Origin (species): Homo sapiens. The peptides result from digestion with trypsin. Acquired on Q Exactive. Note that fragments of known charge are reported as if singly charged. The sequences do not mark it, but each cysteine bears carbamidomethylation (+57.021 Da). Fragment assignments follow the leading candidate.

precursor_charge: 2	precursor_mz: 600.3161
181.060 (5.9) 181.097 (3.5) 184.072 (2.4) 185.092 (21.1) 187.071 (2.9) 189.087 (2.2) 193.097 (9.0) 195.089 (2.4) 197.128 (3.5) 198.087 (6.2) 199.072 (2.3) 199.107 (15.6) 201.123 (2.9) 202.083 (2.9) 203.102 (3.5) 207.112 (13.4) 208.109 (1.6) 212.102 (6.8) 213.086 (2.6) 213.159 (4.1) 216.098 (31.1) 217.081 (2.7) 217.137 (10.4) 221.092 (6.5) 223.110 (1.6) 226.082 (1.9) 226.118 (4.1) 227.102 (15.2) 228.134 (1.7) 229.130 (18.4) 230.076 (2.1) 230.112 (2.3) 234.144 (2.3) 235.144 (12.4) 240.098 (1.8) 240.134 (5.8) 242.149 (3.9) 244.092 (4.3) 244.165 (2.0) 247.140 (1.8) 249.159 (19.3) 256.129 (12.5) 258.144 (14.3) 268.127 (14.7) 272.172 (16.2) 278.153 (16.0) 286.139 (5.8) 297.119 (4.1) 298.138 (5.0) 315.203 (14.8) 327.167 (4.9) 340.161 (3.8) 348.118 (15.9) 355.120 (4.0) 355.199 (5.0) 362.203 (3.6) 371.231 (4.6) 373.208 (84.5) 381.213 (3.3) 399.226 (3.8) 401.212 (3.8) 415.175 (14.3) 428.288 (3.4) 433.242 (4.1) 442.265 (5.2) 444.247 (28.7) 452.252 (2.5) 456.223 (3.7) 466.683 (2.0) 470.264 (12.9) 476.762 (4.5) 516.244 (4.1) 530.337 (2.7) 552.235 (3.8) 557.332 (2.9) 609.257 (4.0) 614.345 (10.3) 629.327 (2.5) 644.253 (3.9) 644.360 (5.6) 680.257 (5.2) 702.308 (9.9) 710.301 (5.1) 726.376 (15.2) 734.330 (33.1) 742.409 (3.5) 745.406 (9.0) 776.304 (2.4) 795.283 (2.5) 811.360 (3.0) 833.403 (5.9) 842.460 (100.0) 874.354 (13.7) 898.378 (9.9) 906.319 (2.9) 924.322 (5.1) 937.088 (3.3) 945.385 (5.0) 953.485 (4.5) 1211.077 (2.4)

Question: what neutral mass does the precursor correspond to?
M = (m/z − 1.00728) × 2 = 1198.618 Da.

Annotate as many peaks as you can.
373.208 [y3 +PEK]; 444.247 [y4 +A]; 557.332 [y5 +L]; 644.360 [y6 +S]; 745.406 [y7 +T]; 842.460 [y8 +P]; 230.112 [b3 +AAS]; 258.144 [y2-H2O]; 355.199 [y3-H2O]; 953.485 [y9-NH3]; 476.762 [y9-H2O 2+]; 212.102 [b3-H2O]; 340.161 [b4-H2O]; 268.127 [int PTS-H2O]; 286.139 [int PTS]; 298.138 [int APE]; 327.167 [int QPT]; 399.226 [int PTSL]

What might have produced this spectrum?
AASQPTSLAPEK [99%]